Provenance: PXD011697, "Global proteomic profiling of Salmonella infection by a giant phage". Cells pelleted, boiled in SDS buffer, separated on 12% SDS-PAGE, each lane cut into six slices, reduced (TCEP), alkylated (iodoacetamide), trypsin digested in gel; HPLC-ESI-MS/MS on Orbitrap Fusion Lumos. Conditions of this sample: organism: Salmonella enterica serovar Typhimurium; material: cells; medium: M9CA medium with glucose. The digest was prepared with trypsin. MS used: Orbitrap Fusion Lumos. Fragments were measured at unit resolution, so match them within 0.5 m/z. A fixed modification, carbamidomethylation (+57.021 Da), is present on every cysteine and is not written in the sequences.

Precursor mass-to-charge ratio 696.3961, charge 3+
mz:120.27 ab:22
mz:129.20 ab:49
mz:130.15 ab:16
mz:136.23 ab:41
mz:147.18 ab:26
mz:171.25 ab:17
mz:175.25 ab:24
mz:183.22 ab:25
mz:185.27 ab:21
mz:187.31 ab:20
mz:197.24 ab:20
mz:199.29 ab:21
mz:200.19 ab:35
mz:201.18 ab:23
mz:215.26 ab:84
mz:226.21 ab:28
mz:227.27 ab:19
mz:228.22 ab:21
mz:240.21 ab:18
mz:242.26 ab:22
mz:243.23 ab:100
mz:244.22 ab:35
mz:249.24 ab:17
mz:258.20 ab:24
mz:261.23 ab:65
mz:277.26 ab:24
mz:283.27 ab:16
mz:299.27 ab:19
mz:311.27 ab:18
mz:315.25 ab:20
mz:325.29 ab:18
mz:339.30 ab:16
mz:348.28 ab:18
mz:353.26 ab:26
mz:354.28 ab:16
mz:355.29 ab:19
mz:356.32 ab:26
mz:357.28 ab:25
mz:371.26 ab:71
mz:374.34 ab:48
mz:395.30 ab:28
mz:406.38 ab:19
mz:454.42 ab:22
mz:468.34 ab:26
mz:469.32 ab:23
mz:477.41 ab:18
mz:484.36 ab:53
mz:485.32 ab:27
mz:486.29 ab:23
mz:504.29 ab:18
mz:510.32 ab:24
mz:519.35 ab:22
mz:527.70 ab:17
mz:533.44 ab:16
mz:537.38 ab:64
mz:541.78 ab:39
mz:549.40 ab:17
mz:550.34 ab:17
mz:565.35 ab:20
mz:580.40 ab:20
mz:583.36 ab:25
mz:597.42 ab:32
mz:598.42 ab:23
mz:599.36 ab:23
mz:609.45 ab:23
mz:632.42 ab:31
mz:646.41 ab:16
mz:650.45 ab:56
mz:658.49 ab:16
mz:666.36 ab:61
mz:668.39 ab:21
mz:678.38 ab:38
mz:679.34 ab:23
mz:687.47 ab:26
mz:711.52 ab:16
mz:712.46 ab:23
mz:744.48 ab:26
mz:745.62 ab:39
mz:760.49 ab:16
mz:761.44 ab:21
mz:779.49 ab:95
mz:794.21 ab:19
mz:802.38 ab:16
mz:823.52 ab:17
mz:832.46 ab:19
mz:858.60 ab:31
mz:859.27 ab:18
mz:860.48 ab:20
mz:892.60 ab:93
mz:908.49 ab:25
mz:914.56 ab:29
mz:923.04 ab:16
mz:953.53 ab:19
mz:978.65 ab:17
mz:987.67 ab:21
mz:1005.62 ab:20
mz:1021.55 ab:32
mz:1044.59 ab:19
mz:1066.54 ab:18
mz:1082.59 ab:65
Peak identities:
y1-H2O	129.20
Imm-Y	136.23
y1	147.18
a2	215.26
b2	243.23
y2	261.23
b3-H2O	353.26
y3-H2O or b6²⁺	356.32
b3	371.26
y3	374.34
b8²⁺	477.41
b4	484.36
y4-H2O	519.35
y4	537.38
b9²⁺	541.78
b5-NH3	580.40
b5	597.42
y5-H2O	632.42
y5	650.45
b6	711.52
y6-H2O	761.44
y6	779.49
y14²⁺	859.27
y7	892.60
y15²⁺	923.04
b8	953.53
y16²⁺ or y8-H2O	987.67
y8	1005.62
b9	1082.59
Putative peptide: IEQLLNKNEILELYLNK 99%
Mods: none | Explained intensity: 44% | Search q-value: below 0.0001